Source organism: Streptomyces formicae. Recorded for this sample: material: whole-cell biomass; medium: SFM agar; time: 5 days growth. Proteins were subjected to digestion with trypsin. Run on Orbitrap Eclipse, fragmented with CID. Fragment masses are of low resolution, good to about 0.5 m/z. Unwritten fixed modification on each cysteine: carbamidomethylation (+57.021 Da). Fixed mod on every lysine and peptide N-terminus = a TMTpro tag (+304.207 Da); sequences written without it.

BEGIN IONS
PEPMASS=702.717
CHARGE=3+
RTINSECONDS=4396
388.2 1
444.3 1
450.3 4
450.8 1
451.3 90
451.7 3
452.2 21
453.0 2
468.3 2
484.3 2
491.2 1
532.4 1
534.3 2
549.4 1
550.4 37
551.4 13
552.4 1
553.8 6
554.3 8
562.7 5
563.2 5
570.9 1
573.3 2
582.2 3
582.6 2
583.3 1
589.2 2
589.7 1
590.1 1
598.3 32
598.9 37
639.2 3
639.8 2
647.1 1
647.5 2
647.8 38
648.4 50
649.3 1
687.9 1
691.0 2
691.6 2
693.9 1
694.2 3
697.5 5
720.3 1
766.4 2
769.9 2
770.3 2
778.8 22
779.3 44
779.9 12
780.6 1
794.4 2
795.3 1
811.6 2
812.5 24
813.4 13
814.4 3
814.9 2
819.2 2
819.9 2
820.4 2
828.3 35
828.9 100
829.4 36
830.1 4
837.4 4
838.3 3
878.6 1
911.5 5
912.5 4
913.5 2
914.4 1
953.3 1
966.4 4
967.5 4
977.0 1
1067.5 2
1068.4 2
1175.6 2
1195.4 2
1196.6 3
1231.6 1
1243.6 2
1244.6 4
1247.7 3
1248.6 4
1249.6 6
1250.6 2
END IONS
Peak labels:
y(1): 451.3
y(2): 550.4
y(3): 697.5
y(4): 812.5
y(5): 911.5
b(2): 582.2
b(4): 766.4
b(5): 837.4
b(6): 966.4
b(8)^2+: 562.7
b(9): 1195.4
b(9)^2+: 598.3
b(10)^2+: 647.8
b(12)^2+: 779.3
b(13)^2+: 828.9
y(4)-H2O: 794.4
b(8)-H2O^2+: 553.8
a(2): 554.3
y(2) isotope: 551.4
y(4)-H2O isotope: 795.3
y(4) isotope: 813.4
Best match: YNPSAETGAVDFVK (prob. 99%)
Calculated mass: 2105.1290 Da
Bond coverage: 10 of 13
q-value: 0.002
Protein's organism: Streptomyces formicae
Precursor neutral mass: 2105.129 Da
Stretches of unproven order: Y1-N2, P3-S4, T7-G8